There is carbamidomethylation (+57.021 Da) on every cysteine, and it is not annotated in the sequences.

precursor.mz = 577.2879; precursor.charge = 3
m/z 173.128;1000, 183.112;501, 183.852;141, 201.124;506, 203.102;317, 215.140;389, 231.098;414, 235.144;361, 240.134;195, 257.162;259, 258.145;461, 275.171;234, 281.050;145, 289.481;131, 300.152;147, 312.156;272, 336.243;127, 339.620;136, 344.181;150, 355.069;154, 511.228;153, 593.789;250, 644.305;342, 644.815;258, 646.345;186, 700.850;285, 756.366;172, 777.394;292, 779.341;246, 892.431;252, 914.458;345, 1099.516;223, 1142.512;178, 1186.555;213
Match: VTELTSNAHMNGSIQK
Confidence: almost certain
Molecular formula: C71H120N22O26S; Error: -2.7 ppm; Intensity explained: 72%; Backbone bonds with an ion: 9 of 15; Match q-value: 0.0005; Neutral mass: 1728.842 Da
Matched peaks: 173.13 a2, 183.11 b2-H2O, 201.12 b2, 203.10 int(TE-CO), 215.14 int(LT), 231.10 int(TE), 257.16 y2-H2O, 258.15 y2-NH3, 275.17 y2, 312.16 b3-H2O, 344.18 int(TEL), 593.79 y11 2+, 644.31 y12 2+, 646.35 y6, 700.85 y13 2+, 756.37 y14-H2O 2+, 777.39 y7, 914.46 y8, 1099.52 y10, 1186.56 y11

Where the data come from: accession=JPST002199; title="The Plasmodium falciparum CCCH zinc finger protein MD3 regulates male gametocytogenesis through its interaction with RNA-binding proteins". Sample conditions: organism: Plasmodium falciparum. Peptides were produced with trypsin as the protease. These are HCD spectra.